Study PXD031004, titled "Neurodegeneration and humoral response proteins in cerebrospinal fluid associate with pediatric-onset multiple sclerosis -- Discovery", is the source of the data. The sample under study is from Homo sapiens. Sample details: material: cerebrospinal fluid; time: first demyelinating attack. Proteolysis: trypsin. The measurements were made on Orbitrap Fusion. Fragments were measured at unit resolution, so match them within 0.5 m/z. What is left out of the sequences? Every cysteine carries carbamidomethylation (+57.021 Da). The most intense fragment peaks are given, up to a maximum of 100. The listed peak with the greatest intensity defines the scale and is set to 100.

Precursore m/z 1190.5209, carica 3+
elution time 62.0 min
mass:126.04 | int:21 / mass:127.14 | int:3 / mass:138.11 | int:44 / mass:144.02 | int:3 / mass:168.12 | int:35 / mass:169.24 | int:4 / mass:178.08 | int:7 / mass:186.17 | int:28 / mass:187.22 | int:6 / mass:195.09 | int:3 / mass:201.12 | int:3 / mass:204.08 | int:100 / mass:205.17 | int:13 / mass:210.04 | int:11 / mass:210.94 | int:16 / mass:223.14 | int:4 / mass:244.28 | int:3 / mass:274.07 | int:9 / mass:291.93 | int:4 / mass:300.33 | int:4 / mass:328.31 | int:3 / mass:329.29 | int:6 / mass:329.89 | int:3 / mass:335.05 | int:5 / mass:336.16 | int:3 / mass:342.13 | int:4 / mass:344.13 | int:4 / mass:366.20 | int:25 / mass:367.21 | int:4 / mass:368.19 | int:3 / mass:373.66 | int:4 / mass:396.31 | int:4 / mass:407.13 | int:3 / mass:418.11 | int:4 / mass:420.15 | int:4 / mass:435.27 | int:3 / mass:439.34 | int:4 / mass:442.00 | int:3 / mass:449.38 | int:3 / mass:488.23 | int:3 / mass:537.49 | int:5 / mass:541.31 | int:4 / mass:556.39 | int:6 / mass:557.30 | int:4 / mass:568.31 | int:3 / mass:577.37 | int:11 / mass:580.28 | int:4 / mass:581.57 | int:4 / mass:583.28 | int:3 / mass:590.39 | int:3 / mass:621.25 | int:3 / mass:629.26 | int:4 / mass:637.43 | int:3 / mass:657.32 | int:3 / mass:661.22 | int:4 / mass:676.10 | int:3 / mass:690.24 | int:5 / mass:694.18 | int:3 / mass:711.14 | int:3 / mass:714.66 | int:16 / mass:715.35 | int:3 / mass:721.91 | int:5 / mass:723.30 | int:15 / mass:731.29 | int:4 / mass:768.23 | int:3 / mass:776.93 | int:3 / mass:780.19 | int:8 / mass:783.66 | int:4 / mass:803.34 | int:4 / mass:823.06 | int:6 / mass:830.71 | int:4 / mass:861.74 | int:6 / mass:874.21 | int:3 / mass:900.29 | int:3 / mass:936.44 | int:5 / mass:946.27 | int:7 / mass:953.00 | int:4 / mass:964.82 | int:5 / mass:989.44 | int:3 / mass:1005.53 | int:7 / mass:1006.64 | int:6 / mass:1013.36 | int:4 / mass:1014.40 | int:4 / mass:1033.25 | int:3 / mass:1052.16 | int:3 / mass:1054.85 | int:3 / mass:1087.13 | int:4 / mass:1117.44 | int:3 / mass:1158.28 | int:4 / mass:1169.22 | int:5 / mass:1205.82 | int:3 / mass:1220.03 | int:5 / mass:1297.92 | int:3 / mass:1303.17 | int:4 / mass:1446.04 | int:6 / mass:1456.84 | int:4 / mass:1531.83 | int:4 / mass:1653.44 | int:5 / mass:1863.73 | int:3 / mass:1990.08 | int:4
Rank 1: KEAEGTEEGGEEEDDEEM[+15.9949]DPQTIDSLIELSTK (fairly confident, 90%)
PTMs: oxidation on M18 | Elemental formula: C144H229N35O68S | Calculated monoisotopic mass: 3568.5258 Da | Bonds covered: 7 of 31 | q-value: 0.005 | Protein: Neurosecretory protein VGF (VGF, O15240) | Residues: 430-461 | Taxon: Homo sapiens | Order not shown by the fragments: K1-A3, E4-E11, E12-E17, M18-D19, P20-I23, D24-I27, E28-L29, S30-K32
Fragment matches: {"168.12": "y(3)(2+)", "329.29": "b(3)", "577.37": "y(5)", "723.30": "y(13)(2+)", "1005.53": "y(9)", "1117.44": "b(11)", "1863.73": "b(17)"}